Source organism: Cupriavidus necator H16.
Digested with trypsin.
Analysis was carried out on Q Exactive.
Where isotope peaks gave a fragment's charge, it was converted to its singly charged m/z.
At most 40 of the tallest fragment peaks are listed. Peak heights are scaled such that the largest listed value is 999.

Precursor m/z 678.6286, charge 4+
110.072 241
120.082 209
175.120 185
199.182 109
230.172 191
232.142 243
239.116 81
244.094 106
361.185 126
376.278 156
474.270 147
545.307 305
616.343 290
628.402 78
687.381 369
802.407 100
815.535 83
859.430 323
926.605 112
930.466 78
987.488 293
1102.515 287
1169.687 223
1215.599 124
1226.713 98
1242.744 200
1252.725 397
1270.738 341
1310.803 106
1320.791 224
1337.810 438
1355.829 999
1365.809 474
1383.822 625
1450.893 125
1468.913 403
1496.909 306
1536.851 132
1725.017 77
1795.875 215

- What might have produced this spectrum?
  RIEIGK(tmt)ENTIIIDGAGDAAAIEGR
Est. probability: 99%

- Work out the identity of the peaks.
  175.120 y1+ | 230.172 intact tag | 232.142 y2+ | 244.094 internal EN | 361.185 y3+ | 474.270 y4+ | 545.307 y5+ | 616.343 y6+ | 687.381 y7+ | 802.407 y8+ | 859.430 y9+ | 926.605 b6+ | 930.466 y10+ | 987.488 y11+ | 1102.515 y12+ | 1169.687 b8+ | 1215.599 y13+ | 1242.744 a9+ | 1252.725 b9-H2O+ | 1270.738 b9+ | 1355.829 a10+ | 1365.809 b10-H2O+ | 1383.822 b10+ | 1468.913 a11+ | 1496.909 b11+ | 1725.017 b13+

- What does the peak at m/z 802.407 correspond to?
  At m/z 802.407: y8+, corresponding to the last 8 residues (DAAAIEGR), charge 1+.

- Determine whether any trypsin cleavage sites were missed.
  2 missed: after R1 and K6.

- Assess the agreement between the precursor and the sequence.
  That is an error of +1.3 ppm, since the calculated m/z is 678.6277.

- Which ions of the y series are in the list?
  y1, y2, y3, y4, y5, y6, y7, y8, y9, y10, y11, y12 and y13.